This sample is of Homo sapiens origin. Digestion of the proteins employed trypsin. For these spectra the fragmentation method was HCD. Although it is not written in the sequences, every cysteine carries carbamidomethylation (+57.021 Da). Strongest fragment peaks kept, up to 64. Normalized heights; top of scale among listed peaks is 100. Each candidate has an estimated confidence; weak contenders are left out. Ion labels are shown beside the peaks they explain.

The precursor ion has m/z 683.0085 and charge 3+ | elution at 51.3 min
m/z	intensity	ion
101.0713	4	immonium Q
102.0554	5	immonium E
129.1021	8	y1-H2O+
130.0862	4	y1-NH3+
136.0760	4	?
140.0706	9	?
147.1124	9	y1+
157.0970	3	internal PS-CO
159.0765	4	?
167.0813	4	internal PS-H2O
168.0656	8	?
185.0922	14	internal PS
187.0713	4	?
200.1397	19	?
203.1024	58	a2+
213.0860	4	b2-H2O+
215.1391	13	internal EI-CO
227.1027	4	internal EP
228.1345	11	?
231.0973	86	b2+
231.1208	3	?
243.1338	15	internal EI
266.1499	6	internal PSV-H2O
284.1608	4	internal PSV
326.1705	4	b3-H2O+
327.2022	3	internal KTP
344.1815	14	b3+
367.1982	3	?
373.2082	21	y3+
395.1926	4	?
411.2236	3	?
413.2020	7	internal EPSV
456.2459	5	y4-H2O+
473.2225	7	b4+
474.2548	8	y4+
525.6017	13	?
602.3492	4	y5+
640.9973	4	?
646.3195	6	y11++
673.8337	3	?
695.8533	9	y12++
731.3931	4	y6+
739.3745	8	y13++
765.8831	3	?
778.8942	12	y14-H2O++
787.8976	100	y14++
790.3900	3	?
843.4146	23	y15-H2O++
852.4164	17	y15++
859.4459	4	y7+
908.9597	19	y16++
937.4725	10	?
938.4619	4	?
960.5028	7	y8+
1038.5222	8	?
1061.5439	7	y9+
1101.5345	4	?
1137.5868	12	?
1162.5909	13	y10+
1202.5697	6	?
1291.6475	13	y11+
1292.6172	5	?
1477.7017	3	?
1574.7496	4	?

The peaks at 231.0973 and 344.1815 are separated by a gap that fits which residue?
gap=113.0842; residue=leucine or isoleucine (L/I); residue mass=113.0841

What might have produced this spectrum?
TEIEPSVETTTQEKTPEK
Reliability: very strong

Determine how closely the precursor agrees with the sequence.
The mass error is +1.6 ppm, as the calculated m/z is 683.0074.